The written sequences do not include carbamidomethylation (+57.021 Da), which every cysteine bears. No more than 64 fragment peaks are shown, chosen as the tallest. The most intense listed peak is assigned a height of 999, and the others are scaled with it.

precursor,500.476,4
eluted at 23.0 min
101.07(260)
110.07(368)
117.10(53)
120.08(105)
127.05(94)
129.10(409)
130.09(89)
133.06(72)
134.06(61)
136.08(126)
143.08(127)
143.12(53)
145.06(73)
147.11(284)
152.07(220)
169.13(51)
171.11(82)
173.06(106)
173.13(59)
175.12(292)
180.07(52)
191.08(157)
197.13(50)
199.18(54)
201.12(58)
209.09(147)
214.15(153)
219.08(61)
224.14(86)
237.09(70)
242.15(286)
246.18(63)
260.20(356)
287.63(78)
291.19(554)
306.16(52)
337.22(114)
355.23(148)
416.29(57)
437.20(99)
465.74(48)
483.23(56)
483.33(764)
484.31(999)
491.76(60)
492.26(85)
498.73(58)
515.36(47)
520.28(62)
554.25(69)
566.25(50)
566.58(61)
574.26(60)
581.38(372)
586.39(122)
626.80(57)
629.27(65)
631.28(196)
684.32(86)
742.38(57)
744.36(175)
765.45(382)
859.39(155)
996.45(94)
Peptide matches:
* IGDQW(+31.99)DKQHDLGHMMR, very likely, 85%
Chemical formula: C83H127N27O27S2
Matched intensity: 23%
Backbone bonds with an ion: 12 of 15
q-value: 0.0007
Source protein: Fibronectin (Fn1, P11276)
Location: 480-495
Protein's organism: Mus musculus
Neutral mass: 1997.875 Da
Identified fragments:
175.12 → y1+
306.16 → y2+
437.20 → y3+
574.26 → y4+
287.63 → y4++
631.28 → y5+
744.36 → y6+
859.39 → y7+
996.45 → y8+
498.73 → y8++
626.80 → y10++
684.32 → y11++
629.27 → y15+++
171.11 → b2+
554.25 → y9-NH3++
143.12 → a2+
101.07 → imm Q
110.07 → imm H

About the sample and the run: Sample organism: Mus musculus. Proteins from plasma digested with trypsin, peptides fractionated offline (Dionex Ultimate 3000), separated by Easy-nLC 1200 and measured on Orbitrap Exploris 480 or Q Exactive HF; DDA library runs, DIA for samples. Sample conditions: material: blood plasma. Peptides were generated by digestion with trypsin. The fragments were produced by HCD.